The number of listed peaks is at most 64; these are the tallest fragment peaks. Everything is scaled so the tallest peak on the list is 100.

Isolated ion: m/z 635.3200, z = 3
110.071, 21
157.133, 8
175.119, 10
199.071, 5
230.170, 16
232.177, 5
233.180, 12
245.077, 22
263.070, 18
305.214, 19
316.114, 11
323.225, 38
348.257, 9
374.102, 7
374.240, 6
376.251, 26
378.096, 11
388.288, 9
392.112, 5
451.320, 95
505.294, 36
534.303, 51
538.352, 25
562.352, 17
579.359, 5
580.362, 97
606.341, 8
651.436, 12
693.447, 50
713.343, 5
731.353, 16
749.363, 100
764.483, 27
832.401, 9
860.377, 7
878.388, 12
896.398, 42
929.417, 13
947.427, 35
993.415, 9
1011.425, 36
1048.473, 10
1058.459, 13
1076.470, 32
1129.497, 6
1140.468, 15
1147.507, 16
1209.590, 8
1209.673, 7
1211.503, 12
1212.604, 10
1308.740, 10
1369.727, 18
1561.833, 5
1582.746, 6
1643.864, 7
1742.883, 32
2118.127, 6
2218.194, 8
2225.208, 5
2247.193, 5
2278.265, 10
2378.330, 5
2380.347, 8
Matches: {"[+304.2071]-AEEDM[+15.9949]DEALEK[+304.2071]": 0.99}
Formula: C67[13C]14H132N14[15N]4O31S; Error: +0.2 ppm; Matched intensity: 65%; Bond coverage: 9 of 10; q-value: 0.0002; Source protein: Microtubule-associated protein 1B (Map1b, P15205); Protein positions: 993-1003; Organism: Rattus norvegicus; Residues whose order the peaks leave open: E3-D4
Matched peaks: 245.077 is int ED | 263.070 is int DM[+15.9949] | 305.214 is tag ion | 316.114 is int DEA | 348.257 is a1 | 374.102 is int EDM[+15.9949]-H2O | 376.251 is b1 | 378.096 is int DM[+15.9949]D | 392.112 is int EDM[+15.9949] | 451.320 is y1 | 505.294 is b2 | 562.352 is y2-H2O | 580.362 is y2 | 606.341 is a3 | 693.447 is y3 | 731.353 is b4-H2O | 749.363 is b4 | 764.483 is y4 | 832.401 is b5-CH4SO | 878.388 is b5-H2O | 896.398 is b5 | 947.427 is b6-CH4SO | 993.415 is b6-H2O | 1011.425 is b6 | 1076.470 is b7-CH4SO | 1140.468 is b7 | 1147.507 is b8-CH4SO | 1211.503 is b8

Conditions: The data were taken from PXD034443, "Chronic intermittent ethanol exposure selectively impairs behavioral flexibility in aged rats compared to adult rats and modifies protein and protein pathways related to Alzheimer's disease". This one is from Rattus norvegicus. The sample: material: hippocampus; time: aged (70 weeks old at start); tmt mix: ethanol gavage and water gavage rats; fraction: 24. The digesting enzyme was trypsin. MS instrument: Q Exactive HF.